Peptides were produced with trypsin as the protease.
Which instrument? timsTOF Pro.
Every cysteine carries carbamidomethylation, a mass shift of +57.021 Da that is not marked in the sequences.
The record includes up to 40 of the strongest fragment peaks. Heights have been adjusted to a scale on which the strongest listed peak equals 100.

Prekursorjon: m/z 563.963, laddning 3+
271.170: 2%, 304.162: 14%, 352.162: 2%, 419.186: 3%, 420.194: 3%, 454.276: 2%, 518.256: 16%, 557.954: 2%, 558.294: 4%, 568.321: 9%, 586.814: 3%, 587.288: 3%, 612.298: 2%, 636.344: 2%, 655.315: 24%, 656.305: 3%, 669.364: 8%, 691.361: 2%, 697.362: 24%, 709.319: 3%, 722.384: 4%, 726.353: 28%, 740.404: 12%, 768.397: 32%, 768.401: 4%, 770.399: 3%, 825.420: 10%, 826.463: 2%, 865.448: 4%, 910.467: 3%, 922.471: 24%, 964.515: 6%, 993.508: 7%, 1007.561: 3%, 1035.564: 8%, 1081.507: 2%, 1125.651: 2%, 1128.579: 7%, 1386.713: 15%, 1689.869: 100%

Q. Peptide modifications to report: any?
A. No modifications to list.

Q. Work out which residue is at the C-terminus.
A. Arginine, symbol R.

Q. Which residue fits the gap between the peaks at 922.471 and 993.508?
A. A gap of 71.037 fits alanine (A), residue mass 71.037.

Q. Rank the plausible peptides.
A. RPSLGGEAPVAHVDER, probability 99%

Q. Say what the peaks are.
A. 304.162 y2, 352.162 HVD internal, 419.186 y3, 454.276 b4, 518.256 y4, 557.954 precursor-18^3, 568.321 b6, 586.814 b12^2, 636.344 b13^2, 655.315 y5, 669.364 a7, 697.362 b7, 709.319 y6-17, 726.353 y6, 740.404 a8, 768.401 b8, 825.420 y7, 865.448 b9, 922.471 y8, 964.515 b10, 993.508 y9, 1007.561 a11, 1035.564 b11, 1386.713 b14, 1689.869 precursor

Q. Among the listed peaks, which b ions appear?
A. b4, b6, b7, b8, b9, b10, b11, b12, b13 and b14.